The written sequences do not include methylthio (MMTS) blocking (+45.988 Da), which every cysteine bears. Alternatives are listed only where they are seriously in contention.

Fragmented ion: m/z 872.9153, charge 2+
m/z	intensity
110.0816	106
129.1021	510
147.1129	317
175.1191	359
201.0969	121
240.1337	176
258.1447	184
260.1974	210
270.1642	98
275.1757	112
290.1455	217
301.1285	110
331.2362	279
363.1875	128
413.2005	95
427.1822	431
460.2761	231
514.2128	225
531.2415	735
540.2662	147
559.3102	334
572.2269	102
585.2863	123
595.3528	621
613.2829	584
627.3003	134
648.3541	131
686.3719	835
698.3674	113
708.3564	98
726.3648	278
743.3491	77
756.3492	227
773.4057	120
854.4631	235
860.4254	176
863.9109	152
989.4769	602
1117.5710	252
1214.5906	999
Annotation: 147.1129: y1 | 260.1974: y2 | 331.2362: y3 | 648.3541: y6 | 989.4769: y9 | 1214.5906: y11 | 258.1447: b2 | 531.2415: b5 | 756.3492: b7 | 129.1021: y1-H2O | 240.1337: b2-H2O | 514.2128: b5-NH3 | 863.9109: prec-H2O++
Possible identities:
1. KEASDPQPEDTESALK, strong
Modifications: none
Molecular formula: C72H117N19O31
Monoisotopic mass: 1743.8163 Da
Bond coverage: 7 of 15
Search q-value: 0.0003
Precursor neutral mass: 1743.816 Da

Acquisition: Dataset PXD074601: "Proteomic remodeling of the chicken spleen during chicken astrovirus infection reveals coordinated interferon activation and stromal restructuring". Sample: Gallus gallus. Recorded for this sample: strain: specific-pathogen-free White Leghorn; material: spleen; time: 4 days post-infection. Proteins were cut into peptides with trypsin. The measurements were made on Q Exactive.